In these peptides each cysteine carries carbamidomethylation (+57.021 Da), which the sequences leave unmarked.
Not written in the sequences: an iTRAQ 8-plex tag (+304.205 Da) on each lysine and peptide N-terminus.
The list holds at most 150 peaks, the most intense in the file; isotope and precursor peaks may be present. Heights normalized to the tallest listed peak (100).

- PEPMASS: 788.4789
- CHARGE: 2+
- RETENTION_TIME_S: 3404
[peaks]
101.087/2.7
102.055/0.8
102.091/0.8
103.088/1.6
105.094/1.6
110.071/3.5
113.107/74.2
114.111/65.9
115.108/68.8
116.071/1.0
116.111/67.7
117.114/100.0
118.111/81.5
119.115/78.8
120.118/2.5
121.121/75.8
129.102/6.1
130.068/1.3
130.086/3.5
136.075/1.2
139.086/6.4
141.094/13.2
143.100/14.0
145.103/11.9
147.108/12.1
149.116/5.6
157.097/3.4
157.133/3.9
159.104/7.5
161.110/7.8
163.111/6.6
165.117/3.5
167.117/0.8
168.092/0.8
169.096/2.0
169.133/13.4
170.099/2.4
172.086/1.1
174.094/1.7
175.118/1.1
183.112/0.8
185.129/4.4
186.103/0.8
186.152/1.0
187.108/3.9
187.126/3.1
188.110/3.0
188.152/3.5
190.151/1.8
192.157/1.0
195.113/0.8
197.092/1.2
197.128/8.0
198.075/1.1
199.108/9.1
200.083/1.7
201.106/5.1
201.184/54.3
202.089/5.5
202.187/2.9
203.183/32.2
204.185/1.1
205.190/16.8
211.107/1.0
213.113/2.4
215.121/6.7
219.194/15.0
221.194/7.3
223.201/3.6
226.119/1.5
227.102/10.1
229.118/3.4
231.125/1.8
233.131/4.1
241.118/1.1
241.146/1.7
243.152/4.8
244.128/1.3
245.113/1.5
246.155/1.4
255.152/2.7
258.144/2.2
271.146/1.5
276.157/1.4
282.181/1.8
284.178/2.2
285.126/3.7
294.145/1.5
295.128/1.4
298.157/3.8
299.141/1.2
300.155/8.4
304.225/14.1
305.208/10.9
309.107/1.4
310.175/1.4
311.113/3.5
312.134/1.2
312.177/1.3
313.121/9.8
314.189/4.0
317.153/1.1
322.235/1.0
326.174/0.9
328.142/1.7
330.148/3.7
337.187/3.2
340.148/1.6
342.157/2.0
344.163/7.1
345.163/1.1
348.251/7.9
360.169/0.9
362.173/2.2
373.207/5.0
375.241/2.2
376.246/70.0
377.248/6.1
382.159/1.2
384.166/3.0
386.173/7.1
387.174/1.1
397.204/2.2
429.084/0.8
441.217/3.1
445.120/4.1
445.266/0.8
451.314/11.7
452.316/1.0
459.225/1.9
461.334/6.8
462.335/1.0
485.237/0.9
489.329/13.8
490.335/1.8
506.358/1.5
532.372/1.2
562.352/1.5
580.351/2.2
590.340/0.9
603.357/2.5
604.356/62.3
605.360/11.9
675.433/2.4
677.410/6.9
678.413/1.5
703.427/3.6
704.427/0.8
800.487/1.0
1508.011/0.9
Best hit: ALDVPVPEK, very strong
PTMs: only the fixed ones
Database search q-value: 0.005
From protein: Fibronectin type III and SPRY domain containing 1-like (Fsd1l, A0A0G2JZ60)
Location: 421-429
Order not fixed by the main ion series: P5-V6
Assignments:
117.114,tag reporter
118.111,tag reporter
119.115,tag reporter
121.121,tag reporter
113.107,tag reporter
376.246,b1
115.108,tag reporter
116.111,tag reporter
114.111,tag reporter
604.356,b3
489.329,b2
605.360,b3 M+1
451.314,y1
305.208,whole tag
348.251,a1
677.410,y3
461.334,a2
377.248,b1 M+1
703.427,b4
120.118,tag reporter
675.433,a4
580.351,y2
490.335,b2 M+1
562.352,y2-H2O
678.413,y3 M+1
452.316,y1 M+1
462.335,a2 M+1
326.174,internal VPE
704.427,b4 M+1
102.055,E immonium

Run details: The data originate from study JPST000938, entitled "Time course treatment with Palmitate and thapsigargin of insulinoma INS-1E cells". Derived from Rattus rattus. Sample details: material: INS-1E insulinoma cells; strain: INS-1E. Digest: trypsin. Instrument = LTQ Orbitrap Velos; fragmentation = HCD.